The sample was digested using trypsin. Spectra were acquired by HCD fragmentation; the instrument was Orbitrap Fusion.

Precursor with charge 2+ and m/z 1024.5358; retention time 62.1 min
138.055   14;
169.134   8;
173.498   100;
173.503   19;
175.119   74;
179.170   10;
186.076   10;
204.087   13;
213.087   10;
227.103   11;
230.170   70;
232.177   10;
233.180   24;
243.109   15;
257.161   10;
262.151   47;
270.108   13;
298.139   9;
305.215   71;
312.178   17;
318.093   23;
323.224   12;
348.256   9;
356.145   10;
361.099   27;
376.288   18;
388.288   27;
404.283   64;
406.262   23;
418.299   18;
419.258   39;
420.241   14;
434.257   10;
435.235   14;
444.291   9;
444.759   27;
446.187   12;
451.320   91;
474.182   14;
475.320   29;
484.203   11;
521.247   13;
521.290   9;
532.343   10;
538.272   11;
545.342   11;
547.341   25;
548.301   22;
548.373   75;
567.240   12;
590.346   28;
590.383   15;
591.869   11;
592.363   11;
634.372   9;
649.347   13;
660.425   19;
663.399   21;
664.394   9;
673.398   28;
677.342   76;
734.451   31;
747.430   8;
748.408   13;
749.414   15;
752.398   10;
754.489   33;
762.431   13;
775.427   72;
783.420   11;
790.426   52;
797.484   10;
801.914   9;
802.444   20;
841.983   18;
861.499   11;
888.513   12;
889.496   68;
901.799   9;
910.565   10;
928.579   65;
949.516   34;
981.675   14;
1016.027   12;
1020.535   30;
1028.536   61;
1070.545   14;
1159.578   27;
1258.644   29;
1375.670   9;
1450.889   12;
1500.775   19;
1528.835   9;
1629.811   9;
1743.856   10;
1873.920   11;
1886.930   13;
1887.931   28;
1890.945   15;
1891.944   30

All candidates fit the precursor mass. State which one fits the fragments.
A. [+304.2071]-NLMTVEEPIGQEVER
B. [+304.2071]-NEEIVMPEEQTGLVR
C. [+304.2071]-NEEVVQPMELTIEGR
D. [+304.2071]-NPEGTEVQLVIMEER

B.

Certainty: firm
Explained peaks:
175.119	y1+
257.161	y2-NH3+
305.215	cleaved tag
356.145	PEE internal
419.258	b1+
444.291	y4+
484.203	PEEQ internal
545.342	y5+
548.301	b2+
649.347	a3+
673.398	y6+
677.342	b3+
762.431	a4+
790.426	b4+
802.444	y7+
861.499	a5+
889.496	b5+
1016.027	precursor-NH3++
1020.535	b6+
1028.536	y9+
1159.578	y10+
1258.644	y11+
1375.670	b9+
1500.775	y13+
1629.811	y14+